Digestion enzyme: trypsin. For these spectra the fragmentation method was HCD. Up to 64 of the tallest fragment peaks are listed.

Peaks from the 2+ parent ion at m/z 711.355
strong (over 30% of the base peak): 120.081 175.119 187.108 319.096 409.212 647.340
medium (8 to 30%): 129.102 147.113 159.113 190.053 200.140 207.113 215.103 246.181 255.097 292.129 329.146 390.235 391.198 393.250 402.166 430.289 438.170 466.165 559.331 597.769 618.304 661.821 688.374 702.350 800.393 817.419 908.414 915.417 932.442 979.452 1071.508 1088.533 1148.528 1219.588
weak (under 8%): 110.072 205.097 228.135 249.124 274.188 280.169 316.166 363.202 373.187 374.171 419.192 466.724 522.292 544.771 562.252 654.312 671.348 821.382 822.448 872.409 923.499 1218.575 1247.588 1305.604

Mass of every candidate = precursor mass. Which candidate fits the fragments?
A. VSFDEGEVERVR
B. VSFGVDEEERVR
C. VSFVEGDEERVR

VSFGVDEEERVR, option B. b and y ion matches: 11 for A, 17 for B and 12 for C.

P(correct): 0.99
Peak assignments:
175.12	y1
409.21	y6^2+
120.08	F immonium
187.11	b2
915.42	y7-NH3
618.30	y10^2+
1071.51	y9-NH3
702.35	precursor-H2O^2+
661.82	y11^2+
215.10	internal-VD
430.29	y3
559.33	y4
391.20	b4
817.42	y6
932.44	y7
1088.53	y9
800.39	y6-NH3
159.11	a2
292.13	internal-SFG
1219.59	a11
688.37	y5
1148.53	b10
1218.58	y10-NH3
466.72	y7^2+
274.19	y2
1305.60	y11-NH3
671.35	y5-NH3
363.20	a4
205.10	internal-FG
373.19	b4-H2O
316.17	b3-H2O
544.77	y9^2+
419.19	internal-FGVD
1247.59	b11